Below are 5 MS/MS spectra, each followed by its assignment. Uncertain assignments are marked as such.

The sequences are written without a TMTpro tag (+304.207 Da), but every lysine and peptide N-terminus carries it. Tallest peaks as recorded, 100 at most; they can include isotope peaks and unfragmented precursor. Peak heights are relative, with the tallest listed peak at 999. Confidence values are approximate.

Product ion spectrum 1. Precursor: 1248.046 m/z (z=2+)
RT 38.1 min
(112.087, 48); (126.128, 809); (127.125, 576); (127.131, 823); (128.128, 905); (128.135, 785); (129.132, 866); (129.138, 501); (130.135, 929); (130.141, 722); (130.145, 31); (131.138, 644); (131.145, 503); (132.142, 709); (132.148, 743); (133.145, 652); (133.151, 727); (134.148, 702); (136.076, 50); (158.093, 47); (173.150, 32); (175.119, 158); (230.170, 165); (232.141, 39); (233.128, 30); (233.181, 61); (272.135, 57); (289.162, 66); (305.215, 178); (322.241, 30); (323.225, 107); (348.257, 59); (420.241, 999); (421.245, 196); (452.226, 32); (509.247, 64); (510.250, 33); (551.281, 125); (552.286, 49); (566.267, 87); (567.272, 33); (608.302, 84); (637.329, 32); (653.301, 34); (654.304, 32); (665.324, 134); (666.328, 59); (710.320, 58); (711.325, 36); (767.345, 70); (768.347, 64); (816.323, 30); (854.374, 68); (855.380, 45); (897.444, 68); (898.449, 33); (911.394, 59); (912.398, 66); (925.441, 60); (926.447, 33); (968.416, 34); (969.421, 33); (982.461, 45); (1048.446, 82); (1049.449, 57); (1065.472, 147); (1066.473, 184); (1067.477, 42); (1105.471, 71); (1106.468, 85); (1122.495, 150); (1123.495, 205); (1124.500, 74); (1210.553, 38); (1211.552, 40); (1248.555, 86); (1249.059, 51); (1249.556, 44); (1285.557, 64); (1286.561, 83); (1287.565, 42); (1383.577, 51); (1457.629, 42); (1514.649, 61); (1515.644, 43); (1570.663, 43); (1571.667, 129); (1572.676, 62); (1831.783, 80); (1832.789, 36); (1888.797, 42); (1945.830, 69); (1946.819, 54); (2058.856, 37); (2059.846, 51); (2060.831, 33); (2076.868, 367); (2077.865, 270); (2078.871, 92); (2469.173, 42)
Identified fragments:
175.119,y1 +R
232.141,y2 +G
289.162,y3 +G
452.226,y4 +Y
509.247,y5 +G
566.267,y6 +G
653.301,y7 +S
710.320,y8 +G
767.345,y9 +G
854.374,y10 +S
911.394,y11 +G
968.416,y12 +G
1065.472,y13 +P
1122.495,y14 +G
1285.557,y15 +Y
1570.663,y19
420.241,b1 +N(+0.98)
551.281,b2 +M
608.302,b3 +G
665.324,b4 +G
925.441,b6 +PY
982.461,b7 +G
1210.553,b10 +GGN
158.093,y1-NH3
272.135,y3-NH3
1048.446,y13-NH3
1105.471,y14-NH3
2058.856,y24-NH3
637.329,a4
897.444,a6
112.087,R-NH3 immonium
136.076,Y immonium
305.215,intact tag
126.128,tag reporter
127.125,tag reporter
127.131,tag reporter
128.128,tag reporter
128.135,tag reporter
129.132,tag reporter
129.138,tag reporter
130.135,tag reporter
130.141,tag reporter
130.145,tag reporter
131.138,tag reporter
131.145,tag reporter
132.142,tag reporter
132.148,tag reporter
133.145,tag reporter
133.151,tag reporter
134.148,tag reporter
421.245,b1 M+1
510.250,y5 M+1
552.286,b2 M+1
567.272,y6 M+1
666.328,b4 M+1
711.325,y8 M+1
768.347,y9 M+1
855.380,y10 M+1
898.449,a6 M+1
912.398,y11 M+1
926.447,b6 M+1
969.421,y12 M+1
1049.449,y13-NH3 M+1
1066.473,y13 M+1
1067.477,y13 M+2
1106.468,y14-NH3 M+1
1123.495,y14 M+1
1124.500,y14 M+2
1211.552,b10 M+1
1286.561,y15 M+1
1287.565,y15 M+2
2059.846,y24-NH3 M+1
Suggested sequence: N(+0.98)MGGPYGGGNYGPGGSGGSGGYGGR [very strong, 99%]
Taxon: Homo sapiens
Order taken from the database: P5-Y6, G8-N10

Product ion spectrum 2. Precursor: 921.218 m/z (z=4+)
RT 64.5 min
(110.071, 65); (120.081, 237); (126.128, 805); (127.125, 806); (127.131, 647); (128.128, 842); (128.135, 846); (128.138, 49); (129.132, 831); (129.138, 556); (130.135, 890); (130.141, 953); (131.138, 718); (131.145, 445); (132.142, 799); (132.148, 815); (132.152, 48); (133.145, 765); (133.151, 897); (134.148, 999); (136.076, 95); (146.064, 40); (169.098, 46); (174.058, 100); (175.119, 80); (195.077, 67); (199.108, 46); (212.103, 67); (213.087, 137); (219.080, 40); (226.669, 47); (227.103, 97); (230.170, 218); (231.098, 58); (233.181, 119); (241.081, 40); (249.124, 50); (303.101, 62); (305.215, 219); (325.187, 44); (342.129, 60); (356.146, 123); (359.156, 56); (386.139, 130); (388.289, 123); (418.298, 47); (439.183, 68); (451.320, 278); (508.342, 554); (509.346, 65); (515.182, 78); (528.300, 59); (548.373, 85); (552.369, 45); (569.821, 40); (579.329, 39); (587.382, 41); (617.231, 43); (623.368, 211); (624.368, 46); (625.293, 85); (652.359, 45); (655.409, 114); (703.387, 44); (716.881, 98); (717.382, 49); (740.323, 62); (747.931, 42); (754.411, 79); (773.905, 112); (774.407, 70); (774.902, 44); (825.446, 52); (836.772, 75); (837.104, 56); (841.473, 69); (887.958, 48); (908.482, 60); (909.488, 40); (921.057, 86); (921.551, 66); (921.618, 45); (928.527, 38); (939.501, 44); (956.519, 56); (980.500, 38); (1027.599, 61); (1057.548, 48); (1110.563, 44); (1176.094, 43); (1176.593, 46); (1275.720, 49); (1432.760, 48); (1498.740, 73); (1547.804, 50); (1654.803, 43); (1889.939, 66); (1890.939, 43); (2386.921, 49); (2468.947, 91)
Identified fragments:
451.320,y1 +K
508.342,y2 +G
623.368,y3 +N(+0.98)
754.411,y4 +M
825.446,y5 +A
956.519,b6
528.300,b7²⁺ +V
652.359,b9²⁺ +TF
1432.760,b10 +E
716.881,b10²⁺
773.905,b11²⁺ +N
887.958,b13²⁺ +ID
1889.939,b14 +D
836.772,b17³⁺ +AKD
1110.563,y8-CH4SO
939.501,b6-NH3
569.821,b8-H2O²⁺
928.527,a6
120.081,F immonium
305.215,intact tag
126.128,tag reporter
127.125,tag reporter
127.131,tag reporter
128.128,tag reporter
128.135,tag reporter
128.138,tag reporter
129.132,tag reporter
129.138,tag reporter
130.135,tag reporter
130.141,tag reporter
131.138,tag reporter
131.145,tag reporter
132.142,tag reporter
132.148,tag reporter
132.152,tag reporter
133.145,tag reporter
133.151,tag reporter
134.148,tag reporter
509.346,y2 M+1
624.368,y3 M+1
717.382,b10²⁺ M+1
774.407,b11²⁺ M+1
774.902,b11²⁺ M+2
837.104,b17³⁺ M+1
1890.939,b14 M+1
Suggested sequence: SRGFGFVTFENIDDAKDAM(+15.99)MAMN(+0.98)GK [weak, 50%] / SRGFGFVTFENIDDAKDAMM(+15.99)AMN(+0.98)GK [weak, 50%]
Taxon: Homo sapiens

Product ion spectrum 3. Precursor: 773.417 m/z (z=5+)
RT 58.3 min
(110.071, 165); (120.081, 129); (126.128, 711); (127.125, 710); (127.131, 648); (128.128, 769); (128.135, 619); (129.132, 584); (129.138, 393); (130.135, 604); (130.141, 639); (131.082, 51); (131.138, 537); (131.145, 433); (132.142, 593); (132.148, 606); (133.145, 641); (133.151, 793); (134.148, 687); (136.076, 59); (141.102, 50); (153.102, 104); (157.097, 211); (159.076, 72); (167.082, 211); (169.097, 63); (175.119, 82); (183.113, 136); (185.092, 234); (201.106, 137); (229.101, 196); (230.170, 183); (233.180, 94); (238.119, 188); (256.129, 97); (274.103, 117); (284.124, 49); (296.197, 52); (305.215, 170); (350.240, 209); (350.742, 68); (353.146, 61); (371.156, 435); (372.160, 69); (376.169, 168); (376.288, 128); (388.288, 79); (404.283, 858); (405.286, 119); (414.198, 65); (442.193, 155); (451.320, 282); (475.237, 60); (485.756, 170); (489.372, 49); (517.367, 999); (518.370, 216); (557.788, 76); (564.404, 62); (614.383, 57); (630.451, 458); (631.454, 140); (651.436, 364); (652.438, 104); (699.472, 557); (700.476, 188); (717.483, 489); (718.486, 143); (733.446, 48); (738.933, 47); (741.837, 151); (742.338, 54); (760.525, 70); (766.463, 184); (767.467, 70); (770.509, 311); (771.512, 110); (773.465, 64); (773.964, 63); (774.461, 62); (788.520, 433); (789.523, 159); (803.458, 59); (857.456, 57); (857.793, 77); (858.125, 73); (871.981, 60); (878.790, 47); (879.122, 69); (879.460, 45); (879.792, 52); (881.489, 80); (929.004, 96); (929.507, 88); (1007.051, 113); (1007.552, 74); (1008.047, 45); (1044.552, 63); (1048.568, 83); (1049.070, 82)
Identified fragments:
451.320,y1 +K
564.404,y2 +L
651.436,y3 +S
766.463,y4 +N(+0.98)
881.489,y5 +D
1044.552,y6 +Y
738.933,y7²⁺ +K
803.458,y8²⁺ +E
871.981,y9²⁺ +H
929.004,y10²⁺ +N
1007.051,y12²⁺ +GV
878.790,y17³⁺
404.283,b1 +V
517.367,b2 +I
630.451,b3 +I
717.483,b4 +S
788.520,b5 +A
699.472,b4-H2O
770.509,b5-H2O
376.288,a1
489.372,a2
760.525,a5
131.082,int. SA-CO
141.102,int. AP-CO
157.097,int. GV
159.076,int. SA
167.082,int. PS-H2O
169.097,int. AP
185.092,int. PS
201.106,int. PM-CO
229.101,int. PM
238.119,int. SAP-H2O
256.129,int. SAP
274.103,int. SAD
284.124,int. DAP
371.156,int. PSAD
376.169,int. PMF
442.193,int. PSADA
475.237,int. PMFV
110.071,H immonium
120.081,F immonium
136.076,Y immonium
305.215,intact tag
126.128,tag reporter
127.125,tag reporter
127.131,tag reporter
128.128,tag reporter
128.135,tag reporter
129.132,tag reporter
129.138,tag reporter
130.135,tag reporter
130.141,tag reporter
131.138,tag reporter
131.145,tag reporter
132.142,tag reporter
132.148,tag reporter
133.145,tag reporter
133.151,tag reporter
134.148,tag reporter
372.160,int. PSAD M+1
405.286,b1 M+1
518.370,b2 M+1
631.454,b3 M+1
652.438,y3 M+1
700.476,b4-H2O M+1
718.486,b4 M+1
767.467,y4 M+1
771.512,b5-H2O M+1
789.523,b5 M+1
879.122,y17³⁺ M+1
879.460,y17³⁺ M+2
879.792,y17³⁺ M+3
929.507,y10²⁺ M+1
1007.552,y12²⁺ M+1
1008.047,y12²⁺ M+2
Suggested sequence: VIISAPSADAPMFVM(+15.99)GVNHEKYDN(+0.98)SLK [weak, 50%] / VIISAPSADAPM(+15.99)FVMGVNHEKYDN(+0.98)SLK [weak, 45%]
Taxon: Homo sapiens

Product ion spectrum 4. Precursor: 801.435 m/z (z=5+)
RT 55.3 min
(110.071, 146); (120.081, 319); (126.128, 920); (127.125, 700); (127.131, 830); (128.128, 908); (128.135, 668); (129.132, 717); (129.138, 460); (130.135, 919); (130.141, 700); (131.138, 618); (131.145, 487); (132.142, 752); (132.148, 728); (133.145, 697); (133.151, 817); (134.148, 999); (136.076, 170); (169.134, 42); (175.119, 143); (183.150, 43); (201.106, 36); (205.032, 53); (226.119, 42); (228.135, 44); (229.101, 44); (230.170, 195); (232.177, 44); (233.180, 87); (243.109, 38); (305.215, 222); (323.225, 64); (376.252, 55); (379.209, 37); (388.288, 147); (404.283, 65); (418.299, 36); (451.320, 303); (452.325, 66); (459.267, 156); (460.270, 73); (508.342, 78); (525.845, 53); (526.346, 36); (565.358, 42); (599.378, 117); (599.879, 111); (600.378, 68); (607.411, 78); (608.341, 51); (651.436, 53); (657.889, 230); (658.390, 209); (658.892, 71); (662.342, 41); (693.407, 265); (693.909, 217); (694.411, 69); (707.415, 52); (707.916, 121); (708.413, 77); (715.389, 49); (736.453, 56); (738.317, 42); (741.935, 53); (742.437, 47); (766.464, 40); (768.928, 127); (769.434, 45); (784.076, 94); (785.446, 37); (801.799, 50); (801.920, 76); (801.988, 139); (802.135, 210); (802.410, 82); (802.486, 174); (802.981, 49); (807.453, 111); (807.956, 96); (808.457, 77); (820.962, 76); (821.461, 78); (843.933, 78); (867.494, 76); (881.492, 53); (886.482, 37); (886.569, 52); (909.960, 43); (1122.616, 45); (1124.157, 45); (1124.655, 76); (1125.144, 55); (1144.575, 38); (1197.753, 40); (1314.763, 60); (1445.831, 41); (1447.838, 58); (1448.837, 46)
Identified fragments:
451.320,y1 +K
651.436,y3 +SL
766.464,y4 +N(+0.98)
881.492,y5 +D
715.389,y13³⁺
1314.763,b10
657.889,b10²⁺
693.407,b11²⁺ +A
741.935,b12²⁺ +P
807.453,b13²⁺ +M
110.071,H immonium
120.081,F immonium
136.076,Y immonium
305.215,intact tag
126.128,tag reporter
127.125,tag reporter
127.131,tag reporter
128.128,tag reporter
128.135,tag reporter
129.132,tag reporter
129.138,tag reporter
130.135,tag reporter
130.141,tag reporter
131.138,tag reporter
131.145,tag reporter
132.142,tag reporter
132.148,tag reporter
133.145,tag reporter
133.151,tag reporter
134.148,tag reporter
452.325,y1 M+1
658.390,b10²⁺ M+1
658.892,b10²⁺ M+2
693.909,b11²⁺ M+1
694.411,b11²⁺ M+2
742.437,b12²⁺ M+1
807.956,b13²⁺ M+1
808.457,b13²⁺ M+2
Suggested sequence: RVIISAPSADAPMFVMGVNHEKYDN(+0.98)SLK [strong, 95%]
Taxon: Homo sapiens
Order taken from the database: R1-D10, F14-V15, M16-Y23, S26-L27

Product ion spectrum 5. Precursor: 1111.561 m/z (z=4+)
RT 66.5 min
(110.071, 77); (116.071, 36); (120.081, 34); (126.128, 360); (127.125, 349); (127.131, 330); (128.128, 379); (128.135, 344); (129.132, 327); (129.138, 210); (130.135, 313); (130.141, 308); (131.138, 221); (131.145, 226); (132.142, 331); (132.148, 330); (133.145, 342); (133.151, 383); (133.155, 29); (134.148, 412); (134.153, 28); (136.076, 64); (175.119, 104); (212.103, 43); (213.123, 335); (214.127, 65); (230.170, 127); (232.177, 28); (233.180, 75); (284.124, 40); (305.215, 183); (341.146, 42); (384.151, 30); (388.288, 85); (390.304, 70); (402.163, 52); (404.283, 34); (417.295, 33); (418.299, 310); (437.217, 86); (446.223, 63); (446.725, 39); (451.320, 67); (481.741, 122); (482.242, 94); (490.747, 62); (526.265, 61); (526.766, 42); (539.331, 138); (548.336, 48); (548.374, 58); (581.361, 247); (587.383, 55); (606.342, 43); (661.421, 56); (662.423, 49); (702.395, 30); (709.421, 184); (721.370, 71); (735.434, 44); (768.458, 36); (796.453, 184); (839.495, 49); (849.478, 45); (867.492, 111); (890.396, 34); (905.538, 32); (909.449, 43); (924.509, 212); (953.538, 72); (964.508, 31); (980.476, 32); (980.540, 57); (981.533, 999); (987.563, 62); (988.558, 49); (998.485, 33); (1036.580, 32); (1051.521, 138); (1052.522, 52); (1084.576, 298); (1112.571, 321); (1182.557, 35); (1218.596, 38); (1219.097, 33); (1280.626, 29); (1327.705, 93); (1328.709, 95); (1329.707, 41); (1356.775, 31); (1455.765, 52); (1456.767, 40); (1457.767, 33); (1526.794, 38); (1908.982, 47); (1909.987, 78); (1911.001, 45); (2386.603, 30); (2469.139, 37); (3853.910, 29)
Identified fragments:
175.119,y1 +R
987.563,y9
1327.705,y12 +PNE
1455.765,y14 +GA
1526.794,y15 +A
1908.982,y19
606.342,b3 +TAE
721.370,b4 +D
909.449,b6 +ST
980.476,b7 +A
1051.521,b8 +A
1182.557,b9 +M
305.215,intact tag
126.128,tag reporter
127.125,tag reporter
127.131,tag reporter
128.128,tag reporter
128.135,tag reporter
129.132,tag reporter
129.138,tag reporter
130.135,tag reporter
130.141,tag reporter
131.138,tag reporter
131.145,tag reporter
132.142,tag reporter
132.148,tag reporter
133.145,tag reporter
133.151,tag reporter
133.155,tag reporter
134.148,tag reporter
134.153,tag reporter
988.558,y9 M+1
1052.522,b8 M+1
1328.709,y12 M+1
1329.707,y12 M+2
1456.767,y14 M+1
1457.767,y14 M+2
1909.987,y19 M+1
1911.001,y19 M+2
Suggested sequence: TAEDSTAAMSSDSAAGSSAKVPEGVAGAPNEAALLALMER via the M+1 peak [strong, 90%]
Taxon: Homo sapiens
Order taken from the database: T1-E3, S5-T6, S10-V21, P22-V25, G27-A28, P29-E31, A32-E39

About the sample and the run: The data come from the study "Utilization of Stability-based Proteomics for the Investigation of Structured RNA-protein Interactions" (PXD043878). Taxonomy: Homo sapiens. Sample conditions: strain: LNCaP; material: nuclear lysate. Digestion protease: trypsin. MS2 spectra: HCD, acquired on Orbitrap Exploris 480.